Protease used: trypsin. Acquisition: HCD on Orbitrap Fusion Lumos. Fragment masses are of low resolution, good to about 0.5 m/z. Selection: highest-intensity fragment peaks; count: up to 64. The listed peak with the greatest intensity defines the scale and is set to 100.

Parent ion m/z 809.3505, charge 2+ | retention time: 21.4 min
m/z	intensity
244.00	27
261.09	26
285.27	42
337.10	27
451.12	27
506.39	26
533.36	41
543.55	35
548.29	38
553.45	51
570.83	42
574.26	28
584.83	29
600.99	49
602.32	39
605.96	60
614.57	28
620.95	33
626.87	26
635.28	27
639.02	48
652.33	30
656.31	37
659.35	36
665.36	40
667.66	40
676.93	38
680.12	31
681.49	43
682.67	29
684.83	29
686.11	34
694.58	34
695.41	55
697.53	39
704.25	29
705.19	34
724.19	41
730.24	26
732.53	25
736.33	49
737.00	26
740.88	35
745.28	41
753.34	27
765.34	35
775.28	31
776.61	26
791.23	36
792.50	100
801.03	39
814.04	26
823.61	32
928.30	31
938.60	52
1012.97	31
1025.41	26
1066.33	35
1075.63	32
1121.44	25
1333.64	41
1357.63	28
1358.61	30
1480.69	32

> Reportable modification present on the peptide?
The answer is no.

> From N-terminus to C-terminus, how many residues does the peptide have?
It has 12 residues.

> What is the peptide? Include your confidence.
HFEEHQQEYENK [secure, 99%]

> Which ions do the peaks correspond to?
261.09,y2
553.45,y4
938.60,y7
1075.63,y8
1333.64,y10
667.66,y10 2+
1480.69,y11
740.88,y11 2+
285.27,b2
543.55,b4
1357.63,b10
652.33,a5

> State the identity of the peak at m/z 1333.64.
The signal at m/z 1333.64 is annotated y10: the last 10 residues (EEHQQEYENK), charge 1+.

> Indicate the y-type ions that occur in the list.
y2, y4, y7, y8, y10 and y11.

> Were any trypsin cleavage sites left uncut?
The peptide contains none.

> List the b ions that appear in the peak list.
b2, b4 and b10.